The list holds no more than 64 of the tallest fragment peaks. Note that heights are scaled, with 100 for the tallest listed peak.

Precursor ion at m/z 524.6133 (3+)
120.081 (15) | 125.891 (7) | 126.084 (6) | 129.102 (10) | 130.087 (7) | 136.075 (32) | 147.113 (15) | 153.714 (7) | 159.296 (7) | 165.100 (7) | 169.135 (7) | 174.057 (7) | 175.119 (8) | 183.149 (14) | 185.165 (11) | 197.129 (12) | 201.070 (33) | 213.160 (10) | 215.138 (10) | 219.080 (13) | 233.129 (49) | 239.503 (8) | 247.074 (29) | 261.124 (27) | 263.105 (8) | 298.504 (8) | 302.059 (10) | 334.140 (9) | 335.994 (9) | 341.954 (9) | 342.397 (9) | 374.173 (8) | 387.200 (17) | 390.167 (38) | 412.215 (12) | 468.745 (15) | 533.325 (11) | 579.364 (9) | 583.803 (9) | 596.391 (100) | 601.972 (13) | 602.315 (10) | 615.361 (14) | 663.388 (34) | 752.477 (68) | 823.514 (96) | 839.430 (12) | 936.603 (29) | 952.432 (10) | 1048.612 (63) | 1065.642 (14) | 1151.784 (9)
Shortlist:
1. MDPYEIAGVPRPVK: 99%
Mods: none
Monoisotopic mass: 1570.8177 Da
Error: +0.2 ppm
Intensity explained: 66%
Bonds covered: 7 of 13
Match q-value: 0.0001
Protein match: Proteasome activator complex subunit 4B-like (LOC113498779, A0A7E5W289)
Position in protein: 1266-1279
Observed mass: 1570.818 Da
Stretches of unproven order: M1-D2, P3-Y4, G8-V9, P10-V13
Ions assigned: 596.391 y(5), 823.514 y(8), 752.477 y(7), 1048.612 y(10)-NH3, 233.129 internal PY-CO, 390.167 internal PYE, 663.388 y(12)++, 136.075 Imm-Y, 247.074 b(2), 936.603 y(9), 261.124 internal PY, 147.113 y(1), 1065.642 y(10), 219.080 a(2), 197.129 internal VP, 533.325 y(10)++, 129.102 y(1)-H2O, 579.364 y(5)-NH3, 169.135 internal VP-CO, 130.087 y(1)-NH3

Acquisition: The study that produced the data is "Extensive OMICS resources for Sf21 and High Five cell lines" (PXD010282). Species listed for the study: Spodoptera frugiperda and Trichoplusia ni. Recorded for this sample: strain: High Five; material: cells; extract: tryptic peptides, high pH reversed-phase prefractionated; method: MaxQuant Andromeda peak list, HCD FTMS. Digested with trypsin. Fragments with a clear isotope pattern were recalculated as singly charged ions.